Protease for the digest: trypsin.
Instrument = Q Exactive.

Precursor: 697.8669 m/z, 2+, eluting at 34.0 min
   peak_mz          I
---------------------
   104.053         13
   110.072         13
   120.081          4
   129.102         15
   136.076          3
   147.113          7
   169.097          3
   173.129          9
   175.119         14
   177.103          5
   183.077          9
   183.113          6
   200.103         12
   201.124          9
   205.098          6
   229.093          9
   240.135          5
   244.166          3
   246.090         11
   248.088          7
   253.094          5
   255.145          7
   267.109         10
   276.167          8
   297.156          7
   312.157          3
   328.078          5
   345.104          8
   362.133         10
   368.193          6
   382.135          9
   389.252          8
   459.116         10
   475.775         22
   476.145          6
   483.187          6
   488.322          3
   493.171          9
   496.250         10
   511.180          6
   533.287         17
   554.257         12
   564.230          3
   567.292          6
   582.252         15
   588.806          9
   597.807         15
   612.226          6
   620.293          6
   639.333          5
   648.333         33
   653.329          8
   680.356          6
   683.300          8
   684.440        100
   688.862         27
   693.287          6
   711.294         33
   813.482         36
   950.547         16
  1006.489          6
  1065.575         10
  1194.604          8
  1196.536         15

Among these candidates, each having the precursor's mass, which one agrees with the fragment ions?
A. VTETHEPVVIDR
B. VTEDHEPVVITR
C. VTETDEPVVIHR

Candidate B, VTEDHEPVVITR.

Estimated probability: 99%
Fragment annotation: 175.119 (y1 +R), 276.167 (y2 +T), 389.252 (y3 +I), 488.322 (y4 +V), 684.440 (y6 +PV), 813.482 (y7 +E), 950.547 (y8 +H), 475.775 (y8++), 1065.575 (y9 +D), 533.287 (y9++), 1194.604 (y10 +E), 597.807 (y10++), 648.333 (y11++ +T), 201.124 (b2 +VT), 582.252 (b5 +EDH), 711.294 (b6 +E), 1006.489 (b9 +PVV), 588.806 (y10-H2O++), 639.333 (y11-H2O++), 183.113 (b2-H2O), 312.157 (b3-H2O), 693.287 (b6-H2O), 173.129 (a2), 554.257 (a5), 683.300 (a6), 688.862 (precursor-H2O++), 253.094 (internal-DH), 267.109 (internal-HE), 382.135 (internal-EDH), 483.187 (internal-TEDH), 511.180 (internal-EDHE), 110.072 (imm. H)